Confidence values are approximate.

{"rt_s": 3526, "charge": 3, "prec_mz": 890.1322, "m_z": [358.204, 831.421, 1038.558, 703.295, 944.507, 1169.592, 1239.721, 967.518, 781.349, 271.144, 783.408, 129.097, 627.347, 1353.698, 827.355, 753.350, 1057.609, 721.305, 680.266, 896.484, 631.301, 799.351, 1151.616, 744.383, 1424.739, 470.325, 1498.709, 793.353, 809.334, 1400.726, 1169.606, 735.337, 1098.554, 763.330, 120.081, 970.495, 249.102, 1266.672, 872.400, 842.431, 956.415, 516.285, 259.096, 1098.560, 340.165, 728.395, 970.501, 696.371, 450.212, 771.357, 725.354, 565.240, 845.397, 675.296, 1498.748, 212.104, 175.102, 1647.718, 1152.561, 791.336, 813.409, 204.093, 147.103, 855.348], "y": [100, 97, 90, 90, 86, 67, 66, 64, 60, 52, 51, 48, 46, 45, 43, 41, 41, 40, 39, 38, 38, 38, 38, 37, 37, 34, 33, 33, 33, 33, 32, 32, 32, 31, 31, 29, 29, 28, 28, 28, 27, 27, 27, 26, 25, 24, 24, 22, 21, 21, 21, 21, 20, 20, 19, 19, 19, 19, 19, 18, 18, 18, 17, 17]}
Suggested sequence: KANVDVTNQQAVDDLLLSLDGTPNK, 99%
Calculated monoisotopic mass: 2667.3715 Da | Precursor error: +1.2 ppm | Intensity explained: 30% | Backbone bonds with an ion: 14 of 24 | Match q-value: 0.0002 | Peptide ends: one end was not made by the enzyme
Peak identities: 358.204 y3; 516.285 y5; 631.301 y6; 744.383 y7; 831.421 y8; 944.507 y9; 1400.726 y13; 627.347 b6; 728.395 b7; 842.431 b8; 970.495 b9; 1098.554 b10; 1169.592 b11; 1498.709 b14; 813.409 y8-H2O; 1152.561 b11-NH3

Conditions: Digest: trypsin.